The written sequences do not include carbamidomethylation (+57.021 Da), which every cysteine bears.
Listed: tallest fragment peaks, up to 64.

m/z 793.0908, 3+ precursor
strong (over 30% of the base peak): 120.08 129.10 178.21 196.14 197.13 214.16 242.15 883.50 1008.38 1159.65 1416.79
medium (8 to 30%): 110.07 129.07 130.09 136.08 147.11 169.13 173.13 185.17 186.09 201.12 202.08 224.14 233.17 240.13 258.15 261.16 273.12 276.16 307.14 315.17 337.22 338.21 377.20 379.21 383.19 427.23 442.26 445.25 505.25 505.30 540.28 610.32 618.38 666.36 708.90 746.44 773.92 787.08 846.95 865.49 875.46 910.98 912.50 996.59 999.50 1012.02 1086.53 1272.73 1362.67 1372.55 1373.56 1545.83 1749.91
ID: QIISNAGFEGSIYIHQIKTEK via the M+1 peak, probability 90%
Modifications: none
Elemental formula: C107H170N28O33
Explained intensity: 71%
Bonds covered: 16 of 20
Neutral mass: 2376.251 Da (M+1 peak)
Peak identities: 147.11 (y1+), 276.16 (y2+), 377.20 (y3+), 505.30 (y4+), 618.38 (y5+), 746.44 (y6+), 883.50 (y7+), 996.59 (y8+), 1159.65 (y9+), 1272.73 (y10+), 1416.79 (y12+), 708.90 (y12++), 1545.83 (y13+), 846.95 (y14++), 1749.91 (y15+), 875.46 (y15++), 910.98 (y16++), 242.15 (b2+), 129.10 (y1-H2O+), 130.09 (y1-NH3+), 258.15 (y2-H2O+), 865.49 (y7-H2O+), 224.14 (b2-H2O+), 337.22 (b3-H2O+), 338.21 (b3-NH3+), 610.32 (b6-NH3+), 666.36 (b7-H2O+), 999.50 (b10-H2O+), 1086.53 (b11-H2O+), 1362.67 (b13-H2O+), 214.16 (a2+), 787.08 (parent-NH3+++), 129.07 (int AG), 173.13 (int IS-CO), 186.09 (int NA), 201.12 (int IS), 202.08 (int SN), 273.12 (int SNA), 315.17 (int ISN), 379.21 (int IHQ), 110.07 (imm(H)), 120.08 (imm(F)), 136.08 (imm(Y))

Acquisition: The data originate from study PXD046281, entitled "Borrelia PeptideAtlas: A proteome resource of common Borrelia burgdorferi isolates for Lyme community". This sample is of Borreliella burgdorferi origin. Sample conditions: run type: fraction series; strain: B31-5A4; extract: total proteome, high pH reversed-phase fractionation; fraction: fraction 10.